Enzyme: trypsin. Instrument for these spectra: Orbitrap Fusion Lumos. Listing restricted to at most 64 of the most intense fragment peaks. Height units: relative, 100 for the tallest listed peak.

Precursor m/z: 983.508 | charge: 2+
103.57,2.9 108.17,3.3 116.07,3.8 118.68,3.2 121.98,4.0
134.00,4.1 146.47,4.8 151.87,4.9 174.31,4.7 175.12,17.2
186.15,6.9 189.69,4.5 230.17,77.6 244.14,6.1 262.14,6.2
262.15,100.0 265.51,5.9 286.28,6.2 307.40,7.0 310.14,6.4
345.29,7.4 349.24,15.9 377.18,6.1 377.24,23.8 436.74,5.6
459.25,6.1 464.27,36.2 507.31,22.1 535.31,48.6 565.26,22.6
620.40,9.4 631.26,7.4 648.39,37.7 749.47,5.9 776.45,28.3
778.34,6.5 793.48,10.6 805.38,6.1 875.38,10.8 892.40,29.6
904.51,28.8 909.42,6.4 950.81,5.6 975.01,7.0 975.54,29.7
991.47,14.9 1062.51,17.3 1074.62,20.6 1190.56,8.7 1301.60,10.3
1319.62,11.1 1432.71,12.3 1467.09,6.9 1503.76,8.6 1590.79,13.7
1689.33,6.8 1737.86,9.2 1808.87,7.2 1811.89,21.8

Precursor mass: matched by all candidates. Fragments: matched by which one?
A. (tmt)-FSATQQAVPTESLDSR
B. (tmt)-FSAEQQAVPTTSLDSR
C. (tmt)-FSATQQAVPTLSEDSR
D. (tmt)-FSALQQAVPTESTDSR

D, sequence (tmt)-FSALQQAVPTESTDSR.

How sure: very strong, 99%
Fragment matches: [(175.12, "y1"), (230.17, "cleaved tag"), (244.14, "y2-H2O"), (262.15, "y2"), (349.24, "a1"), (377.18, "y3"), (377.24, "b1"), (464.27, "b2"), (507.31, "a3"), (535.31, "b3"), (565.26, "y5"), (620.40, "a4"), (631.26, "int. PTESTD"), (648.39, "b4"), (776.45, "b5"), (875.38, "y8-NH3"), (892.40, "y8"), (904.51, "b6"), (975.54, "b7"), (991.47, "y9"), (1062.51, "y10"), (1074.62, "b8"), (1190.56, "y11"), (1301.60, "y12-NH3")]